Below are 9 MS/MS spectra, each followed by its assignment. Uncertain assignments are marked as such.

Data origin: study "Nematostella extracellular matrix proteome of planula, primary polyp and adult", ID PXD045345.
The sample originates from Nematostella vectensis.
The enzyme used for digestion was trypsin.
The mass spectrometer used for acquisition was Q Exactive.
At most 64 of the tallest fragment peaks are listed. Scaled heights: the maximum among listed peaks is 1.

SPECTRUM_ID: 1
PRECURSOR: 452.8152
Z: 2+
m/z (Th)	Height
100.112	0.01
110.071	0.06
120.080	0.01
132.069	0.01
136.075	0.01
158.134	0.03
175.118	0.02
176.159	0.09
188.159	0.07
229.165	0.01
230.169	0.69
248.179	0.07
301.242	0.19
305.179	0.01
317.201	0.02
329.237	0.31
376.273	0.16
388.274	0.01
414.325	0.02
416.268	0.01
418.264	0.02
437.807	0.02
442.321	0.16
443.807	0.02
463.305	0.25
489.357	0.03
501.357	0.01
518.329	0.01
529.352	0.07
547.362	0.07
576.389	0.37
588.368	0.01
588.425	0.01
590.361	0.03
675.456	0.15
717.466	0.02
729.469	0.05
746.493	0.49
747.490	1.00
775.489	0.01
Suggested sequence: not identified

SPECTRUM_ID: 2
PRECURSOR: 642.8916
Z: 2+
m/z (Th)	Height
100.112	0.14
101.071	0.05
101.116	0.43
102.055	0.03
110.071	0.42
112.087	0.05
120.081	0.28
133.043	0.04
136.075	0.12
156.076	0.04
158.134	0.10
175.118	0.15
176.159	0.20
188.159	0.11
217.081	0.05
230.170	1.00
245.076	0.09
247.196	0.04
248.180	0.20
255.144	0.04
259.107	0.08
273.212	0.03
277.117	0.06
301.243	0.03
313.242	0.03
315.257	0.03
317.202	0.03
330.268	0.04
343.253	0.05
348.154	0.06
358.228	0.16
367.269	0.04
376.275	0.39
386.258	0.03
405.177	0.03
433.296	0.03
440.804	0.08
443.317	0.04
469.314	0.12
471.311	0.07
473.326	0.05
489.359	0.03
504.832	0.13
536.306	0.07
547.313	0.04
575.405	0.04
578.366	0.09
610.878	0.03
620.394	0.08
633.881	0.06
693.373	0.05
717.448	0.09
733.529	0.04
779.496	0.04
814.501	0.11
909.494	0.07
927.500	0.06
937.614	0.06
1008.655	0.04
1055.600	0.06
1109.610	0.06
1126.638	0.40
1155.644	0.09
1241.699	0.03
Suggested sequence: (+42.01)-SFAGFK(+229.16)K(+229.16)
ID confidence: good, 90%
Mods: acetylation on the N-terminus, a TMT 6/10/11-plex tag on K6 and a TMT 6/10/11-plex tag on K7 | Chemical formula: C56[13C]8H99N11[15N]2O14 | Bonds covered: 6 of 6 | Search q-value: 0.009 | Species: Nematostella vectensis
What each peak is: 102.055 -> a1, 120.081 -> immonium F, 230.170 -> tag ion, 259.107 -> b2-H2O, 277.117 -> b2, 348.154 -> b3, 376.275 -> y1, 405.177 -> b4, 469.314 -> y4²⁺, 504.832 -> y5²⁺, 578.366 -> y6²⁺, 633.881 -> precursor-H2O²⁺, 733.529 -> y2, 909.494 -> b6, 937.614 -> y4, 1008.655 -> y5

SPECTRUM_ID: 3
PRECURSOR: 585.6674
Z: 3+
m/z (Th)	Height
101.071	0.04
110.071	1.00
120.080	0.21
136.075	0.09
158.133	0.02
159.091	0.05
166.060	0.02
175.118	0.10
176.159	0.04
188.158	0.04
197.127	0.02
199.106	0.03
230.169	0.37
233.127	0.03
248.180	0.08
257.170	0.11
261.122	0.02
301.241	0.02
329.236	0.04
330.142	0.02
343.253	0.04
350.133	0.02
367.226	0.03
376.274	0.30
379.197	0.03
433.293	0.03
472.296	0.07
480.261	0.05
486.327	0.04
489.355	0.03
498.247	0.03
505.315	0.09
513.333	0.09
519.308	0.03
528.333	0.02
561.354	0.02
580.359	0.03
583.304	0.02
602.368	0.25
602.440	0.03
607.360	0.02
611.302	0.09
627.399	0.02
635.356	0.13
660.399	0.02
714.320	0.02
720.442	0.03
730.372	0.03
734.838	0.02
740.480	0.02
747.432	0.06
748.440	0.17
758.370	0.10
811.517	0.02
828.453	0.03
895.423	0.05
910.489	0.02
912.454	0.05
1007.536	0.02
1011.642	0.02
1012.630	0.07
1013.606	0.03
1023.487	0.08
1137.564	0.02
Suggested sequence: (+229.16)-LEYLPYSFHK(+229.16)
ID confidence: firm, 99%
Mods: a TMT 6/10/11-plex tag on the N-terminus and a TMT 6/10/11-plex tag on K10 | Chemical formula: C80[13C]8H129N15[15N]2O20 | Bonds covered: 9 of 9 | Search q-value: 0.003 | Species: Nematostella vectensis
What each peak is: 110.071 -> immonium H, 120.080 -> immonium F, 136.075 -> immonium Y, 230.169 -> tag ion, 233.127 -> int. PY-CO, 257.170 -> y2²⁺, 261.122 -> int. PY, 343.253 -> b1, 376.274 -> y1, 472.296 -> b2, 513.333 -> y2, 607.360 -> a3, 635.356 -> b3, 660.399 -> y3, 720.442 -> a4, 747.432 -> y4, 748.440 -> b4, 910.489 -> y5

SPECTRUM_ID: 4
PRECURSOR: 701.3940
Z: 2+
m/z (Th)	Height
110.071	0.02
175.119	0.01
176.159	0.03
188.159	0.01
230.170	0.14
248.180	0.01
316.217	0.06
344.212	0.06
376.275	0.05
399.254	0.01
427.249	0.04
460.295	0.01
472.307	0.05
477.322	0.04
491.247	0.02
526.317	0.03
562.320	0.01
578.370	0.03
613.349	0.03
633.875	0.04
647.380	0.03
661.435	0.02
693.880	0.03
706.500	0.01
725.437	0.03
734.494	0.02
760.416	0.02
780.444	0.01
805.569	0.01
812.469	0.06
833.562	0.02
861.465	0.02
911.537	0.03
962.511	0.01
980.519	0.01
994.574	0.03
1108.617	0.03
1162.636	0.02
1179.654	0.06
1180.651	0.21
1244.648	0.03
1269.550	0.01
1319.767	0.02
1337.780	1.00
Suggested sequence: unassigned

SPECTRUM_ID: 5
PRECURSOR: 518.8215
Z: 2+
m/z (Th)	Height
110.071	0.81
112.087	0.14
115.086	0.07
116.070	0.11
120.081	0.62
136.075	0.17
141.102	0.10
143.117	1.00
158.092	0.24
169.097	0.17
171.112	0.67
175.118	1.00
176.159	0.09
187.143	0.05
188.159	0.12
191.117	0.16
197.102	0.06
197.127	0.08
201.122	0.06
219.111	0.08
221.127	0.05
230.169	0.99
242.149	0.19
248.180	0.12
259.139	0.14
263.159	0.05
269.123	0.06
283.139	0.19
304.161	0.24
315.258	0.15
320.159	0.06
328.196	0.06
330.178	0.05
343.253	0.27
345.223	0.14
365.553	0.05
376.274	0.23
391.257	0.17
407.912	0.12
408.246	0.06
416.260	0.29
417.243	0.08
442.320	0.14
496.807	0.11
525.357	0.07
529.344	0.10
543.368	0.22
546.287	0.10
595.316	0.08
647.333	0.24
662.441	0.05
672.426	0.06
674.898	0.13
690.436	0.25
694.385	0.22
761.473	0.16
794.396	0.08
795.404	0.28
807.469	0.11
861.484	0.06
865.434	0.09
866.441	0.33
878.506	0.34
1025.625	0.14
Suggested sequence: (+229.16)-IVTFATR
ID confidence: good, 90%
Mods: a TMT 6/10/11-plex tag on the N-terminus | Chemical formula: C45[13C]4H82N11[15N]O12 | Bonds covered: 6 of 6 | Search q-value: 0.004 | Species: Nematostella vectensis
What each peak is: 112.087 -> immonium R-NH3, 120.081 -> immonium F, 158.092 -> y1-NH3, 175.118 -> y1, 230.169 -> tag ion, 259.139 -> y2-NH3, 315.258 -> a1, 320.159 -> int. TFA, 330.178 -> y3-NH3, 343.253 -> b1, 442.320 -> b2, 525.357 -> b3-H2O, 543.368 -> b3, 595.316 -> y5, 662.441 -> a4, 672.426 -> b4-H2O, 690.436 -> b4, 694.385 -> y6, 761.473 -> b5

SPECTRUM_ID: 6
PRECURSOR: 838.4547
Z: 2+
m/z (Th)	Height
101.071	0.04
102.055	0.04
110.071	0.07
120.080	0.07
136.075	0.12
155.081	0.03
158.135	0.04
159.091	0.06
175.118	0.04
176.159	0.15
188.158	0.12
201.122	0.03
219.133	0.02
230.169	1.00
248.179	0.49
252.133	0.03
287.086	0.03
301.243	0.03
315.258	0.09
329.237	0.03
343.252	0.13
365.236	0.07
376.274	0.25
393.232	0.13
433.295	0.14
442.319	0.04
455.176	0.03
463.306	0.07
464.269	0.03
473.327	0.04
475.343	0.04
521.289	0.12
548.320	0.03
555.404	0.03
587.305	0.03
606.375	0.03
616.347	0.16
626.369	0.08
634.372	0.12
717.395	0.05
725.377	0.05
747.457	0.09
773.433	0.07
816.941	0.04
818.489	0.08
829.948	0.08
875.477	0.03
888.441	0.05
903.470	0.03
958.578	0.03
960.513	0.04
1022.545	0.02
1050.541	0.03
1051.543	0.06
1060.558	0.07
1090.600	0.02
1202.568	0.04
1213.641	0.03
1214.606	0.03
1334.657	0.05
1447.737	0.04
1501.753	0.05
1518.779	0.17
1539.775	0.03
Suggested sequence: (+229.16)-LGTDTWFYSK(+229.16)
ID confidence: good, 90%
Mods: a TMT 6/10/11-plex tag on the N-terminus and a TMT 6/10/11-plex tag on K10 | Chemical formula: C74[13C]8H120N14[15N]2O21 | Bonds covered: 7 of 9 | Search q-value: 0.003 | Species: Nematostella vectensis
What each peak is: 120.080 -> immonium F, 136.075 -> immonium Y, 159.091 -> immonium W, 230.169 -> tag ion, 315.258 -> a1, 343.252 -> b1, 376.274 -> y1, 463.306 -> y2, 473.327 -> a3, 616.347 -> b4, 626.369 -> y3, 717.395 -> b5, 773.433 -> y4, 829.948 -> precursor-NH3²⁺, 875.477 -> a6, 903.470 -> b6, 1022.545 -> a7, 1050.541 -> b7, 1060.558 -> y6

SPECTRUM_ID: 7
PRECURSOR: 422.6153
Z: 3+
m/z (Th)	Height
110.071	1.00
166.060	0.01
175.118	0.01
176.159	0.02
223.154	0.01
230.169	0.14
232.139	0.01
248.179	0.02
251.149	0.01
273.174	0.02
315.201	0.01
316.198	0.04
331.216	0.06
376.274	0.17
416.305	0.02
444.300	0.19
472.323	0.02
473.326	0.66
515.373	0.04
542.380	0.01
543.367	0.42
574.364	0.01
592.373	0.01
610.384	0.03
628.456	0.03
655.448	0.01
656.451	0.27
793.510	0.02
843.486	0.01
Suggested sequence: (+229.16)-TLVLHPK(+229.16)
ID confidence: good, 90%
Mods: a TMT 6/10/11-plex tag on the N-terminus and a TMT 6/10/11-plex tag on K7 | Chemical formula: C54[13C]8H106N12[15N]2O13 | Bonds covered: 6 of 6 | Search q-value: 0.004 | Species: Nematostella vectensis
What each peak is: 110.071 -> immonium H, 223.154 -> int. LH-CO, 230.169 -> tag ion, 251.149 -> int. LH, 331.216 -> b1, 376.274 -> y1, 416.305 -> a2, 444.300 -> b2, 473.326 -> y2, 515.373 -> a3, 543.367 -> b3, 592.373 -> y3-H2O, 610.384 -> y3, 628.456 -> a4, 656.451 -> b4, 793.510 -> b5

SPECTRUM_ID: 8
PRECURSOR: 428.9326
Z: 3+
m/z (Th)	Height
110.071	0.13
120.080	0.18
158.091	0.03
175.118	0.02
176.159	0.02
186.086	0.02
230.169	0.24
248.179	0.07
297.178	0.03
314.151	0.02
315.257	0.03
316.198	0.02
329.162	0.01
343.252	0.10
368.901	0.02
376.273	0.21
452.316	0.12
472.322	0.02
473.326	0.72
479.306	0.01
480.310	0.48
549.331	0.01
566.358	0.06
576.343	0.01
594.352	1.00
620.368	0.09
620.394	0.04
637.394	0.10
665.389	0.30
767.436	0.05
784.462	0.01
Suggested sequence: (+229.16)-IHNAFPK(+229.16)
ID confidence: good, 95%
Mods: a TMT 6/10/11-plex tag on the N-terminus and a TMT 6/10/11-plex tag on K7 | Chemical formula: C55[13C]8H99N13[15N]2O13 | Bonds covered: 6 of 6 | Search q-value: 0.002 | Species: Nematostella vectensis
What each peak is: 110.071 -> immonium H, 120.080 -> immonium F, 158.091 -> int. NA-CO, 186.086 -> int. NA, 230.169 -> tag ion, 315.257 -> a1, 343.252 -> b1, 376.273 -> y1, 452.316 -> a2, 473.326 -> y2, 480.310 -> b2, 566.358 -> a3, 576.343 -> b3-H2O, 594.352 -> b3, 620.394 -> y3, 637.394 -> a4, 665.389 -> b4

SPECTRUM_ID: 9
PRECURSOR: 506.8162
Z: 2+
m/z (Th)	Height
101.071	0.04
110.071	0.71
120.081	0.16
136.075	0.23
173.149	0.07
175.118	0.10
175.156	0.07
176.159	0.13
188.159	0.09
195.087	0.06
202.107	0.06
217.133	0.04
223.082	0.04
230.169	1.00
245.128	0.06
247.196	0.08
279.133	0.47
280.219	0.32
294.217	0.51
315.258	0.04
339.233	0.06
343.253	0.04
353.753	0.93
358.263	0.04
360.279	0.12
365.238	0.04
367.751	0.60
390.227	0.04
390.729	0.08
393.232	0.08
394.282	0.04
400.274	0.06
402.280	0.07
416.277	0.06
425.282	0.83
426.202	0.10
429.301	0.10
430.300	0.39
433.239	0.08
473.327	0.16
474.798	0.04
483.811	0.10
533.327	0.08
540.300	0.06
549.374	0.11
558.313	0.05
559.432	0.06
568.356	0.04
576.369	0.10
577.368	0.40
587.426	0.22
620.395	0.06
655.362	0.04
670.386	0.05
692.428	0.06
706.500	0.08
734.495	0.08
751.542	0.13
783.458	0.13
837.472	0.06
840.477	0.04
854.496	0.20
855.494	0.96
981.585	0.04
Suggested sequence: no reliable match